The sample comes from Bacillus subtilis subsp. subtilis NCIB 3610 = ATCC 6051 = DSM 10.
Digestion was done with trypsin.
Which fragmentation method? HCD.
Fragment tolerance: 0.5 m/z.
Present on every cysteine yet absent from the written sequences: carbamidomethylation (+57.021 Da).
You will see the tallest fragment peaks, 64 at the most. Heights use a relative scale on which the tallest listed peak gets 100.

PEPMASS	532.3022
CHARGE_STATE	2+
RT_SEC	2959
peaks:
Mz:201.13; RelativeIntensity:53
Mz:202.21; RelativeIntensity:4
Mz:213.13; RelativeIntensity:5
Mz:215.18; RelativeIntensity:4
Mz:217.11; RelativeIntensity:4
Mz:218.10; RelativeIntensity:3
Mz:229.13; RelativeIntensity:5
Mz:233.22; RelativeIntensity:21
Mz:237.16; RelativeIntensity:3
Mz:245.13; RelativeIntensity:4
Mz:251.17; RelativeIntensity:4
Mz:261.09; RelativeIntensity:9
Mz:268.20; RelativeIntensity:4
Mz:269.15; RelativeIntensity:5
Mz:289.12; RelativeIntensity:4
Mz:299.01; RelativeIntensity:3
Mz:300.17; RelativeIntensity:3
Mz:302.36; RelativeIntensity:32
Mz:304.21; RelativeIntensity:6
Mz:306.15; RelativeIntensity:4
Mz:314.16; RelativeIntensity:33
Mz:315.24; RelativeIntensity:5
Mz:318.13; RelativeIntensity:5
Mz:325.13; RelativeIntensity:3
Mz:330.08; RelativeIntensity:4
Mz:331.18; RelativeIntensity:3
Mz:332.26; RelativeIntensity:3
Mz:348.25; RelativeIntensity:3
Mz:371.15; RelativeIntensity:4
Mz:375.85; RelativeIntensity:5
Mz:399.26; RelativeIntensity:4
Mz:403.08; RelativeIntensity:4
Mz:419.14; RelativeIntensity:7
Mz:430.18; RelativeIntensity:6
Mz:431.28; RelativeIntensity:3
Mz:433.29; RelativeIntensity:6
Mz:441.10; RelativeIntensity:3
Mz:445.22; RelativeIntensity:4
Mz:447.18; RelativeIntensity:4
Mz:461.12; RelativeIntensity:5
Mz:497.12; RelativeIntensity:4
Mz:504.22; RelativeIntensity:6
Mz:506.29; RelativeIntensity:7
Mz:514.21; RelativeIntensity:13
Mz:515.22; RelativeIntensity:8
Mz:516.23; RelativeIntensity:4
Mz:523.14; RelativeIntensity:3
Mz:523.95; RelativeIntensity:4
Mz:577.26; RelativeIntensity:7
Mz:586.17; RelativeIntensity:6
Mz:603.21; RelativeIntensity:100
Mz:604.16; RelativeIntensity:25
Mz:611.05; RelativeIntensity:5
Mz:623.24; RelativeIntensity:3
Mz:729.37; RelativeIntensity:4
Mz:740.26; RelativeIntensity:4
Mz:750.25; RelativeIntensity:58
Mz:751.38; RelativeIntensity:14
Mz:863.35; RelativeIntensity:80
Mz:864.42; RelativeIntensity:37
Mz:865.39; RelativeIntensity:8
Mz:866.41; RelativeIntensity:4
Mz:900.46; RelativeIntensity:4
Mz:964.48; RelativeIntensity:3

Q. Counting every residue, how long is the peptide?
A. Residue count: 9.

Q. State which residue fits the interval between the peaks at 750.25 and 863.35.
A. Gap 113.10: leucine or isoleucine (L/I), residue mass 113.08.

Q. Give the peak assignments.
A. 306.15 [y2 +MR], 419.14 [y3 +I], 603.21 [y5 +PS], 302.36 [y5(2+)], 750.25 [y6 +F], 863.35 [y7 +L], 201.13 [b2 +TV], 314.16 [b3 +L], 461.12 [b4 +F], 289.12 [y2-17], 586.17 [y5-17], 740.26 [b7-18], 604.16 [y5 iso1], 751.38 [y6 iso1], 864.42 [y7 iso1]

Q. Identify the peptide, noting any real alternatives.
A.
- TVLFPSIMR (99%)

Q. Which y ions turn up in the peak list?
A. y2, y3, y5, y6 and y7.

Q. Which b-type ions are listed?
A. b2, b3 and b4.

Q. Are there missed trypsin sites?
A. Zero.

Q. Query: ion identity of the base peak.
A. Peak at m/z 603.21, assigned y5: the last 5 residues (PSIMR), charge 1+.